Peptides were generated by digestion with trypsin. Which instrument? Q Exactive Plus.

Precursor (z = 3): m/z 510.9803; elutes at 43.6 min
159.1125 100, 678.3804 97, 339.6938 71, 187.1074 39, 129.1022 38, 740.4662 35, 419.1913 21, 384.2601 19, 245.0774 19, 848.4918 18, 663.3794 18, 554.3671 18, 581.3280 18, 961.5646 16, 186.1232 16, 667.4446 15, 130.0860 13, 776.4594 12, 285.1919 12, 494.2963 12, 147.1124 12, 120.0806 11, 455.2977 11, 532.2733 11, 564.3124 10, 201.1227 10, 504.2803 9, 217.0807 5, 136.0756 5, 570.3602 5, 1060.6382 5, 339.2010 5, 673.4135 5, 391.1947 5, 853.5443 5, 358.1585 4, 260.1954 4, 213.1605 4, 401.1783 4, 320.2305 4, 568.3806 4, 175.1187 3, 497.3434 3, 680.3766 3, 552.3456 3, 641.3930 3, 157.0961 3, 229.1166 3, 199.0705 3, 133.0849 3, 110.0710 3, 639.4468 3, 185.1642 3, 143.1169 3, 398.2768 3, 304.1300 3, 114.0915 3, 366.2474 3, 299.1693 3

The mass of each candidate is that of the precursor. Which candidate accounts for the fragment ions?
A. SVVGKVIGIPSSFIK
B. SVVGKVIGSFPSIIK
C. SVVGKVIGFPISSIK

Choice A (SVVGKVIGIPSSFIK).

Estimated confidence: 0.99
Interpreted peaks: immonium F = 120.0806; y1-H2O = 129.1022; y1-NH3 = 130.0860; y1 = 147.1124; int(VG) = 157.0961; a2 = 159.1125; int(VI-CO) = 185.1642; int(GK) = 186.1232; b2 = 187.1074; int(VI) = 213.1605; y2 = 260.1954; int(VGK) = 285.1919; y6(2+) = 339.6938; int(VVGK) = 384.2601; int(GKVI) = 398.2768; int(PSSF) = 419.1913; y4 = 494.2963; int(PSSFI) = 532.2733; b6-H2O = 552.3456; b6 = 570.3602; y5 = 581.3280; y6 = 678.3804; b8 = 740.4662; y8 = 848.4918; b9 = 853.5443; y9 = 961.5646; y10 = 1060.6382